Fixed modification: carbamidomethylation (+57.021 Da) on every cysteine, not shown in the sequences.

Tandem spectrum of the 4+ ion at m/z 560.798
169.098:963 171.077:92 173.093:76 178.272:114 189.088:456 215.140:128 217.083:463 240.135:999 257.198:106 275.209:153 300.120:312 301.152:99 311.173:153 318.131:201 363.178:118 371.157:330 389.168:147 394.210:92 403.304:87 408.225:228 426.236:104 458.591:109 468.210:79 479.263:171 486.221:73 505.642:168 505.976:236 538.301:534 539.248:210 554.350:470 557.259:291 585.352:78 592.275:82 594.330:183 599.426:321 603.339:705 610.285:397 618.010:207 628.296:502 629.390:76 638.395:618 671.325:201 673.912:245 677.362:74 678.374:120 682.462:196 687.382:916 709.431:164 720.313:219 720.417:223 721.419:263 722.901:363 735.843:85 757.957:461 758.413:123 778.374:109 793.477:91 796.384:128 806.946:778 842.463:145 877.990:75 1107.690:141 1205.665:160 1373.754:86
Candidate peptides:
#1 SETAPAAPAAPAPAEKT[Phospho]PVKKK, near certain
PTMs: phosphorylation on T17; Elemental formula: C96H163N26O33P; Theoretical neutral mass: 2239.1613 Da; Intensity explained: 85%; Neutral mass: 2239.163 Da
Explained peaks: 169.098 internal AP; 173.093 internal TA; 189.088 a2; 217.083 b2; 240.135 internal APA; 257.198 y2-H2O; 275.209 y2; 300.120 b3-H2O; 311.173 internal APAA; 318.131 b3; 371.157 b4-H2O; 389.168 b4; 403.304 y3; 408.225 internal PAAPA; 426.236 y11+++; 458.591 y12+++; 468.210 b5-H2O; 479.263 internal PAAPAA; 486.221 b5; 538.301 y15+++; 539.248 b6-H2O; 554.350 y10-H3PO4++; 557.259 b6; 594.330 y10-H2O++; 599.426 y5; 603.339 y10++; 610.285 b7-H2O; 618.010 y18+++; 628.296 b7; 638.395 y12-H3PO4++; 673.912 y13-H3PO4++; 678.374 y12-H2O++; 682.462 y6-H3PO4; 687.382 y12++; 709.431 y14-H3PO4++; 722.901 y13++; 757.957 y15-H3PO4++; 778.374 b9-H2O; 793.477 y16-H3PO4++; 796.384 b9; 806.946 y15++; 842.463 y16++; 877.990 y17++; 1107.690 y10-H3PO4; 1205.665 y10; 1373.754 y12

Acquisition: The study covers Saccharomyces cerevisiae and Homo sapiens. Experimental condition: extract: phosphopeptides (Fe(III)-IMAC enrichment). Run on Orbitrap Fusion Lumos.